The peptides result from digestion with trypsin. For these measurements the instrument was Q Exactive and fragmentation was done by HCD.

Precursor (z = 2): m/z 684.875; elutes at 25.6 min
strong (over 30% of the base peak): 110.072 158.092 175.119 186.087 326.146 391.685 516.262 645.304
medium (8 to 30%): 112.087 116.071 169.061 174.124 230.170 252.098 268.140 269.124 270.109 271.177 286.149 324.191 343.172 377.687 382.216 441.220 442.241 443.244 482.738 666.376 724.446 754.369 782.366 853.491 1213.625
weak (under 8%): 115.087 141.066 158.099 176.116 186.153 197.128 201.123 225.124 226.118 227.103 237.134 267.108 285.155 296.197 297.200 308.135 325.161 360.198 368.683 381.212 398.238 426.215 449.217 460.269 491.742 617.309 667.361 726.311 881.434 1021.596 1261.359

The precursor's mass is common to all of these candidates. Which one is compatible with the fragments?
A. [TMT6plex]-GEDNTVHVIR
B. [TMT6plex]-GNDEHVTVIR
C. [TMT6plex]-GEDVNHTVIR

B; [TMT6plex]-GNDEHVTVIR. Matching the b and y ions to the spectrum gives 4 for A, 10 for B and 4 for C.

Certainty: almost certain
Identified fragments:
| m/z | ion |
|---|---|
| 175.119 | y1 |
| 724.446 | y6 |
| 853.491 | y7 |
| 516.262 | b3 |
| 645.304 | b4 |
| 782.366 | b5 |
| 391.685 | b5^2 |
| 881.434 | b6 |
| 441.220 | b6^2 |
| 491.742 | b7^2 |
| 158.092 | y1-NH3 |
| 271.177 | y2-NH3 |
| 482.738 | b7-H2O^2 |
| 617.309 | a4 |
| 754.369 | a5 |
| 201.123 | int. VT |
| 237.134 | int. HV |
| 267.108 | int. EH |
| 110.072 | Imm-H |
| 112.087 | Imm-R-NH3 |
| 230.170 | intact tag |